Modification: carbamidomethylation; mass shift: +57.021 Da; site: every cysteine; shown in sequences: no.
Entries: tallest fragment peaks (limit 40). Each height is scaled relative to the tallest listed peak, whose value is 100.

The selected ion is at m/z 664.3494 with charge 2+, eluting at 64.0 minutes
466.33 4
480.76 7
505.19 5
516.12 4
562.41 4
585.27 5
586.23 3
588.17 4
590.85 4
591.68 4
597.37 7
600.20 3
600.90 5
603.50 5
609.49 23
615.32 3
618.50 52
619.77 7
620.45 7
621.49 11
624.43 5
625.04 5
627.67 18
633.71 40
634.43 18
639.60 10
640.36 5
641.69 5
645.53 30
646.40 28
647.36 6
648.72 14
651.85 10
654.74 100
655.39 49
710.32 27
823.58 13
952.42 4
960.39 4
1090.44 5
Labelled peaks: 466.33: y4; 597.37: y5 +M; 710.32: y6 +I; 823.58: y7 +I; 562.41: y9(2+) +YH; 590.85: y10(2+) +G; 505.19: b4; 618.50: b5 +I; 1090.44: b9; 600.20: b5-18; 655.39: parent-18(2+)
Top hit: FGYHIIMVEGR[+6.0201] [99%]
Chemical formula: C55[13C]6H92N16O15S
Calculated monoisotopic mass: 1326.6850 Da
Precursor mass error: -0.6 ppm
Intensity explained: 31%
Cleavages seen: 7 of 10
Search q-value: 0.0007

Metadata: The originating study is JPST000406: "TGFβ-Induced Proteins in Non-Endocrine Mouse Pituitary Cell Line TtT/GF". The origin of the sample is Mus musculus. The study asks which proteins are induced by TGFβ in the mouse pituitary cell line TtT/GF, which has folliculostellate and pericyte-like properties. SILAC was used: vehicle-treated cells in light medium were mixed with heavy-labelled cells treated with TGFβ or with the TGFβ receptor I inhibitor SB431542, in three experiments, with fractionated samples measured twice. Digestion: trypsin. For these measurements the instrument was LTQ Orbitrap. Fragment m/z values are accurate only to about 0.5.